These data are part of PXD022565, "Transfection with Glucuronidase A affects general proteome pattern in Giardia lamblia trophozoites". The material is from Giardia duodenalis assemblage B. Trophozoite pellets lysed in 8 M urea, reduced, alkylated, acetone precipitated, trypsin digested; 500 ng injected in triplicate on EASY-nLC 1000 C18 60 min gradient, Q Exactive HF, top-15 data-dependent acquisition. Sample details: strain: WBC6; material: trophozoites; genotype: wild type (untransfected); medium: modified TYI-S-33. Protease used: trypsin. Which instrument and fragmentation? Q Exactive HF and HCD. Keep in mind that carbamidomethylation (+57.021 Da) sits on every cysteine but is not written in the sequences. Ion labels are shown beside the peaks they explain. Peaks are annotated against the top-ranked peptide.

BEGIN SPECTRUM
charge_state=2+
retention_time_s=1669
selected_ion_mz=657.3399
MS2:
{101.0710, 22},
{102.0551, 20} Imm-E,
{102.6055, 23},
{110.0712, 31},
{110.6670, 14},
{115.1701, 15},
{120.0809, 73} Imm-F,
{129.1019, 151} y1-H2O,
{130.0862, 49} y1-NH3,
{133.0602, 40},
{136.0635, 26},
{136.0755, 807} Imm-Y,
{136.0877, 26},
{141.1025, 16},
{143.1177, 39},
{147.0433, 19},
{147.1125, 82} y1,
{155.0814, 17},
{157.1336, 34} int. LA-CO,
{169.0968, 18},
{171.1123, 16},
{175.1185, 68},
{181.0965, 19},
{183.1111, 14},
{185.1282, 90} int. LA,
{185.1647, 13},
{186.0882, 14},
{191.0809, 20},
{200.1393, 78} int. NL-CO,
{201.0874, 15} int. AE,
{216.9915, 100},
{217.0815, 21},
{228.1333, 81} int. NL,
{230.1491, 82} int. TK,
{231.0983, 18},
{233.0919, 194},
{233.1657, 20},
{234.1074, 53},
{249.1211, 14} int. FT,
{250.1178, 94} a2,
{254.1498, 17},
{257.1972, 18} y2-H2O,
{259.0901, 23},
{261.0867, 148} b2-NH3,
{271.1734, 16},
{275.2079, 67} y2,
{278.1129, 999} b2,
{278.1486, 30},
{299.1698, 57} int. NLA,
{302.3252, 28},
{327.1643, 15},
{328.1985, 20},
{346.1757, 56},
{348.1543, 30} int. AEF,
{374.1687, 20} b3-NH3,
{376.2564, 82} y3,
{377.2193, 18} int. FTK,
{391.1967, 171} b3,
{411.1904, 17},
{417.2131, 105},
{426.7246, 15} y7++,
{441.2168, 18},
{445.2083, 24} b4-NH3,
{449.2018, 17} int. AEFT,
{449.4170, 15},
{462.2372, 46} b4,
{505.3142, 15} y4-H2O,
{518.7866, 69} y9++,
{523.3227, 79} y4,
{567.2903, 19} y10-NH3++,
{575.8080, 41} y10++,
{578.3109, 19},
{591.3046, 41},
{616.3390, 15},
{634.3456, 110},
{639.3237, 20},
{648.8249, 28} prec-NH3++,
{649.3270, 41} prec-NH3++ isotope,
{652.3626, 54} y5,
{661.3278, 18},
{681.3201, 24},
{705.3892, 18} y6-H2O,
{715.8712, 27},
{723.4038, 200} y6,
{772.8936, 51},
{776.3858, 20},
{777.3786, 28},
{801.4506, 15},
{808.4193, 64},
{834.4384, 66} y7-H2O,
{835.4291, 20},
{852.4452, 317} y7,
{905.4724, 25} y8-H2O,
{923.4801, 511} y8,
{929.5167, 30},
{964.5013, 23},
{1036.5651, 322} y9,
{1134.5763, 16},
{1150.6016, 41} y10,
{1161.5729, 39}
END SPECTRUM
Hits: {"YNLAEAEFTKK": 0.99}
Modifications: none; Molecular formula: C60H92N14O19; Calculated monoisotopic mass: 1312.6663 Da; Share of listed intensity explained: 74%; Measured neutral mass: 1312.665 Da